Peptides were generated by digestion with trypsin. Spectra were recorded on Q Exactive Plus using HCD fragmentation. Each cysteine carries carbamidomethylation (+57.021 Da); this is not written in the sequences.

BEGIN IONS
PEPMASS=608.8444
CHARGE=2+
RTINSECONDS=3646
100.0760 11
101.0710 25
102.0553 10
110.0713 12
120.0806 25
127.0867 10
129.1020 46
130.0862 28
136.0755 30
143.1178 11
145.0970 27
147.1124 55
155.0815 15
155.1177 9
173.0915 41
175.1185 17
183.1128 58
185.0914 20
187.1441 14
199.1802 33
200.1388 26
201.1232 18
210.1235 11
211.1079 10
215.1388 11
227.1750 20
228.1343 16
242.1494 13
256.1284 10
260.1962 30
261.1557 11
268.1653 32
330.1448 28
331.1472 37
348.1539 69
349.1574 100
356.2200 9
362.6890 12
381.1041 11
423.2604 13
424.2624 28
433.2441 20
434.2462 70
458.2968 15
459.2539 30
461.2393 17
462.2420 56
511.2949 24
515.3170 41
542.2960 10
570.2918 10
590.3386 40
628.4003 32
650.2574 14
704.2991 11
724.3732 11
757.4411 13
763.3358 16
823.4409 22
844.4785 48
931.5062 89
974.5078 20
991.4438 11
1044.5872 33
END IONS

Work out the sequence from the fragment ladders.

Given a precursor m/z of 608.8444 and a charge of 2+, the neutral mass equals 1215.674 Da.

The y series goes from the C-terminus, and its starting value is water plus a proton (19.018):
y1 147.1124: +128.0946 = K
y2 260.1962: +113.0838 = L/I
y4 458.2968: +198.1006 = possibly P + T (order not shown)
y5 515.3170: +57.0202 = G
y6 628.4003: +113.0833 = L/I
y7 757.4411: +129.0408 = E
y8 844.4785: +87.0374 = S
y9 931.5062: +87.0277 = S
y10 1044.5872: +113.0810 = L/I
Whole peptide (MH+) minus the last y ion: 172.09 = possibly A + T (order not shown)

Putting the steps together: [172.09]LSSELG[198.1006]LK. This is not a full sequence. Read L as L or I.

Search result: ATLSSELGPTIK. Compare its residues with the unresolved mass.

AT accounts for the 172.09 gap (calc. 172.085).
PT accounts for the 198.1006 gap (calc. 198.100).
The peptide's calculated mass is 1215.671 Da.

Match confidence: 99%
Peak labels: 147.1124 is y1, 260.1962 is y2, 458.2968 is y4, 515.3170 is y5, 628.4003 is y6, 757.4411 is y7, 844.4785 is y8, 931.5062 is y9, 1044.5872 is y10, 173.0915 is b2, 129.1020 is y1-H2O, 130.0862 is y1-NH3, 155.0815 is b2-H2O, 268.1653 is b3-H2O, 145.0970 is a2, 256.1284 is internal-GPT, 102.0553 is Imm-E